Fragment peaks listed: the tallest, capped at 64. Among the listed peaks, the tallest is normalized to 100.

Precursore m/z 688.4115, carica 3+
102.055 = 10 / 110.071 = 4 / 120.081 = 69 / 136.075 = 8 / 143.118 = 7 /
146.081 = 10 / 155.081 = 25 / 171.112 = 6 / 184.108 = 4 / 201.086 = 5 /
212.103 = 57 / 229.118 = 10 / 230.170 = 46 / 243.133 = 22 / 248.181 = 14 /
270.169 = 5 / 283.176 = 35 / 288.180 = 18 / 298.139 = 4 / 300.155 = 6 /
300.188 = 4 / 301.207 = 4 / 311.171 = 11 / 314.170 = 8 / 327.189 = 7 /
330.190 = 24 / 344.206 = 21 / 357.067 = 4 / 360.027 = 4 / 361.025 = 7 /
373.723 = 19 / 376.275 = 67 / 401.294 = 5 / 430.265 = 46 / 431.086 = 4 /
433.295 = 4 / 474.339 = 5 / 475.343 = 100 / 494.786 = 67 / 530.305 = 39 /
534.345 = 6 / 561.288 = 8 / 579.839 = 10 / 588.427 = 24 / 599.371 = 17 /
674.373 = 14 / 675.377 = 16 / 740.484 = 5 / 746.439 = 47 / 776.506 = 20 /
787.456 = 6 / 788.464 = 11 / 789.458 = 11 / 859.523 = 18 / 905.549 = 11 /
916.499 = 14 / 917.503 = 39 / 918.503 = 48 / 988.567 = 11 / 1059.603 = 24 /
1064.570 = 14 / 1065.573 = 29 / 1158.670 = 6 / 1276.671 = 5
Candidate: (tmt)-ALNAFLEAVESTLVK(tmt)
How sure: confident, 99%
Elemental formula: C89[13C]8H161N19[15N]2O27
Explained intensity: 40%
Bonds covered: 11 of 14
Protein match: DNA-binding protein (DQK91_06815, A0A6P1ZIL1)
Residues: 24-38
Species: Oceanidesulfovibrio marinus
Observed mass: 2062.213 Da
Order taken from the database: L2-A4, S11-T12
Ions assigned:
- 376.275: y1
- 475.343: y2
- 588.427: y3
- 776.506: y5
- 905.549: y6
- 301.207: b1
- 599.371: b4
- 746.439: b5
- 859.523: b6
- 988.567: b7
- 1059.603: b8
- 1158.670: b9
- 300.155: internal EAV
- 314.170: internal LEA
- 102.055: E immonium
- 120.081: F immonium
- 230.170: whole tag

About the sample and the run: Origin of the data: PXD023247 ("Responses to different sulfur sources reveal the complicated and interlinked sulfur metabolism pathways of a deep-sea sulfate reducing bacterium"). The biological source of the sample is Oceanidesulfovibrio marinus. Conditions of this sample: run type: fraction series; strain: CS1; material: cells. The protease used was trypsin. Run on Q Exactive Plus, fragmented with HCD.